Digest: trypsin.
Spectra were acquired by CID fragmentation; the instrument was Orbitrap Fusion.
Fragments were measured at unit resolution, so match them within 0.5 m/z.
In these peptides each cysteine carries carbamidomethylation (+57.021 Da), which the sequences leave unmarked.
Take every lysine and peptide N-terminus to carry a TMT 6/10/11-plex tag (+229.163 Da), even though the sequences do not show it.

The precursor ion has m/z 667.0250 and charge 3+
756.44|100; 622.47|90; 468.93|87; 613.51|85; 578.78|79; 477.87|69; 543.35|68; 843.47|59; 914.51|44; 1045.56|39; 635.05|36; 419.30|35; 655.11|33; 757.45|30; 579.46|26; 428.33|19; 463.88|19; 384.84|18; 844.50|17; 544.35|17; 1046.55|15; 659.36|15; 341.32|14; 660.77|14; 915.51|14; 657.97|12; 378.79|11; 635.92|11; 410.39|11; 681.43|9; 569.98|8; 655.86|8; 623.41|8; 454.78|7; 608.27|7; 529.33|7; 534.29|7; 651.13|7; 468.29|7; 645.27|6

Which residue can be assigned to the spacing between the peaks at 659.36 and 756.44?
Observed 97.08, residue mass 97.05, matched to proline (P).

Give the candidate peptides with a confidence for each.
SNIHSSVMASPGGLSAVR (firm, 99%)

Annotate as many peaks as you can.
mz,ion
659.36,y7
756.44,y8
378.79,y8++
843.47,y9
914.51,y10
1045.56,y11
681.43,b4
341.32,b4++
384.84,b5++
428.33,b6++
477.87,b7++
543.35,b8++
578.78,b9++
622.47,b10++
569.98,b9-H2O++
613.51,b10-H2O++
757.45,y8 isotope
844.50,y9 isotope
915.51,y10 isotope
1046.55,y11 isotope

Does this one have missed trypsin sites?
None present.